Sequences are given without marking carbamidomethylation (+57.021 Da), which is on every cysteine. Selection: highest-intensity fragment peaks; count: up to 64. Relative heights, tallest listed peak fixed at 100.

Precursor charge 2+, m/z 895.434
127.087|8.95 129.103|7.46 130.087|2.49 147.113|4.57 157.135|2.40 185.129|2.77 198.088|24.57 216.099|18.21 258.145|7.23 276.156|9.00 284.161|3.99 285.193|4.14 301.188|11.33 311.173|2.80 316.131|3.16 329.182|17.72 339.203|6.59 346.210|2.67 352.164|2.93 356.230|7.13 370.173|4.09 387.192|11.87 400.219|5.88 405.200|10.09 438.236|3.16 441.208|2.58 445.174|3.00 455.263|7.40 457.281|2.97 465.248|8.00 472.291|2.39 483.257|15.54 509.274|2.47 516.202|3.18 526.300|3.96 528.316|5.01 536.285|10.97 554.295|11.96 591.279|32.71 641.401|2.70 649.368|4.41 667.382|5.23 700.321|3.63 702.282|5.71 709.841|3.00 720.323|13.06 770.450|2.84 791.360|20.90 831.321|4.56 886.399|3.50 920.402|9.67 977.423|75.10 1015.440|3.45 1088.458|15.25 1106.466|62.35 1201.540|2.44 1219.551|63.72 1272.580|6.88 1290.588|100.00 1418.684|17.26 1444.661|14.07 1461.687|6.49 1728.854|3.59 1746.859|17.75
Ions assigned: {"y_1": 147.11, "y_2": 276.16, "y_3": 405.20, "y_4": 591.28, "y_5": 720.32, "y_6": 791.36, "y_7": 920.40, "y_8": 977.42, "y_9": 1106.47, "y_10": 1219.55, "y_11": 1290.59, "y_12": 1461.69, "b_3": 216.10, "b_4": 329.18, "y_1-H2O": 129.10, "y_1-NH3": 130.09, "y_2-H2O": 258.15, "y_3-H2O": 387.19, "y_9-H2O": 1088.46, "y_10-H2O": 1201.54, "y_11-H2O": 1272.58, "y_12-NH3": 1444.66, "b_3-H2O": 198.09, "b_4-H2O": 311.17, "b_5-NH3": 483.26, "b_6-NH3": 554.30, "b_7-NH3": 667.38, "a_4": 301.19, "int(AL-CO)": 157.14, "int(AL)": 185.13, "int(LK(carb))": 285.19, "int(EW)": 316.13, "int(ALK(carb))": 356.23, "int(EWE)": 445.17}
Plausible peptides:
  GSALK(carb)ALEGEAEWEEK	0.90
Mods: carbamylation on K5
Formula: C77H120N20O29
Theoretical neutral mass: 1788.8530 Da
Matched intensity: 79%
Bonds covered: 13 of 15
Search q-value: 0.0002

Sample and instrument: The sample comes from Enterobacter cloacae. The sample: strain: ATCC 23355; material: cell lysate; extract: streptavidin enrichment of click-labelled proteins. Cleavage enzyme: trypsin. These spectra were measured on Q Exactive Plus. Fragment m/z values are singly charged equivalents where a charge could be assigned, and as recorded otherwise.